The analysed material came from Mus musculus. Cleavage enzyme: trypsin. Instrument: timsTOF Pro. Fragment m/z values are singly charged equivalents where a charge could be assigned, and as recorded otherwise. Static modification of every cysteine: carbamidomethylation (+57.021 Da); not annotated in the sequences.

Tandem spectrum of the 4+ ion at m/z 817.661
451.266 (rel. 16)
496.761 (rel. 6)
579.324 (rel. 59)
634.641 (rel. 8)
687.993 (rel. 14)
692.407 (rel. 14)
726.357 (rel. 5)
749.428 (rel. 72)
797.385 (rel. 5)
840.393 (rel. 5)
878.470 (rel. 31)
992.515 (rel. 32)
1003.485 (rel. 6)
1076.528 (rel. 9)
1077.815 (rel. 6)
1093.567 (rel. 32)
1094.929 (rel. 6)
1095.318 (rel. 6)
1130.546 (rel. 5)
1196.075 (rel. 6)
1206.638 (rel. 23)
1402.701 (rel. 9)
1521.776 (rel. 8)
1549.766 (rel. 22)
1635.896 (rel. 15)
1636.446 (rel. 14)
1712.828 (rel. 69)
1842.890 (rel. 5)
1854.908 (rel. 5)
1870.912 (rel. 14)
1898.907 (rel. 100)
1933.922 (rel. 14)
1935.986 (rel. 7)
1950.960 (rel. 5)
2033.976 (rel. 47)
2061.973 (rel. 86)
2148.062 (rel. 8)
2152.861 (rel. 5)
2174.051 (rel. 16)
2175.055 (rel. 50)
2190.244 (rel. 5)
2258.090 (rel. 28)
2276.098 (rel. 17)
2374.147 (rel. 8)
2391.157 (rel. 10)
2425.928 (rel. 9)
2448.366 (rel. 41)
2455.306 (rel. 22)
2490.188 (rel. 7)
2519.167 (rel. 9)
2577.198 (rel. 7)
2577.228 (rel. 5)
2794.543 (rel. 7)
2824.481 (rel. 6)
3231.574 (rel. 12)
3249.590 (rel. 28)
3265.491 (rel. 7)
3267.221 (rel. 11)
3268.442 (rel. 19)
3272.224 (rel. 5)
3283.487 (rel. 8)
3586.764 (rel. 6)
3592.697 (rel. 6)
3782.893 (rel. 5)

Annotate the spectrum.
451.266 = y3 +YLR, 579.324 = y4 +Q, 692.407 = y5 +I, 749.428 = y6 +G, 878.470 = y7 +E, 992.515 = y8 +N, 496.761 = y8 2+, 1093.567 = y9 +T, 1206.638 = y10 +L, 1402.701 = b11, 1549.766 = b12 +F, 1712.828 = b13 +Y, 1898.907 = b14 +W, 2061.973 = b15 +Y, 687.993 = b15 3+, 2175.055 = b16 +L, 2276.098 = b17 +T, 797.385 = b18 3+ +N, 2519.167 = b19 +E, 840.393 = b19 3+, 1076.528 = y9-NH3, 2258.090 = b17-H2O, 1521.776 = a12, 1870.912 = a14, 2033.976 = a15

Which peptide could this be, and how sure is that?
GYVKEQFAWRHFYWYLTNEGIQYLR (confidence 99%)

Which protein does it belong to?
Small ribosomal subunit protein eS10 (Rps10, P63325), residues 56 to 80 (not unique: other genes encoding it, 1).

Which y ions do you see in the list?
y3, y4, y5, y6, y7, y8, y9 and y10.

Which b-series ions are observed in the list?
b11, b12, b13, b14, b15, b16, b17, b18 and b19.

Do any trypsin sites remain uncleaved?
2 altogether: after K4 and R10.